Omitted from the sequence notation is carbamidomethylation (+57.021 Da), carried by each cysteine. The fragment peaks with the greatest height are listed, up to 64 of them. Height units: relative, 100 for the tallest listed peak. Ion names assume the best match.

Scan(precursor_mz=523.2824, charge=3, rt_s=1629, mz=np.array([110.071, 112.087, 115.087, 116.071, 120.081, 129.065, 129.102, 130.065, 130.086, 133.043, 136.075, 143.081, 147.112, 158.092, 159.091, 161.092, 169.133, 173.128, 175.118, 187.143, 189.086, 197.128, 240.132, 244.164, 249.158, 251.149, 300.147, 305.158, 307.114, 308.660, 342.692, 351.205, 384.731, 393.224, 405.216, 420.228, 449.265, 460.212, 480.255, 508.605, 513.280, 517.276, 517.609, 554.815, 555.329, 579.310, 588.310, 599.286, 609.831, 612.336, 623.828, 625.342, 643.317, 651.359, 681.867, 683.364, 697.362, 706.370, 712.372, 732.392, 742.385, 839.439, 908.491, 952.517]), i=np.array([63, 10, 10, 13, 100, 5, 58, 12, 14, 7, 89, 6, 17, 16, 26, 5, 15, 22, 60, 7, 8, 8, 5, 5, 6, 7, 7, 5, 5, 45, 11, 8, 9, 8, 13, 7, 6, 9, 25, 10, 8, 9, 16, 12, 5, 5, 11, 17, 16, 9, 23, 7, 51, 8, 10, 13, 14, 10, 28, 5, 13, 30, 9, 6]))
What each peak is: 175.118 y1 +R, 393.224 y3 +AF, 480.255 y4 +S, 643.317 y5 +Y, 742.385 y6 +V, 839.439 y7 +P, 952.517 y8 +I, 554.815 y9++ +R, 189.086 b2 +ST, 460.212 b4 +RD, 308.660 b5++ +R, 588.310 b10++, 623.828 b11++ +A, 697.362 b12++ +F, 158.092 y1-NH3, 305.158 y2-NH3, 681.867 y11-NH3++, 732.392 y12-NH3++, 599.286 b5-NH3, 300.147 b5-NH3++, 712.372 b6-NH3, 405.216 b7-NH3++, 908.491 b8-NH3, 579.310 b10-H2O++, 161.092 a2, 517.276 prec-H2O+++, 517.609 prec-NH3+++, 169.133 internal PV-CO, 197.128 internal PV, 112.087 immonium R-NH3, 120.081 immonium F, 136.075 immonium Y
Assignment: STRDRIPVYSAFR - very high, 99%
Modifications: none
Bonds covered: 10 of 12
Stretches of unproven order: S1-T2, R3-D4

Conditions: Origin (species): Homo sapiens. Conditions of this sample: material: urine; clinical group: healthy; extract: protein fraction (ultrafiltration retentate, digested); fraction: fraction 7-9; method: LC-MS/MS, Q Exactive. Peptide fragmentation: HCD.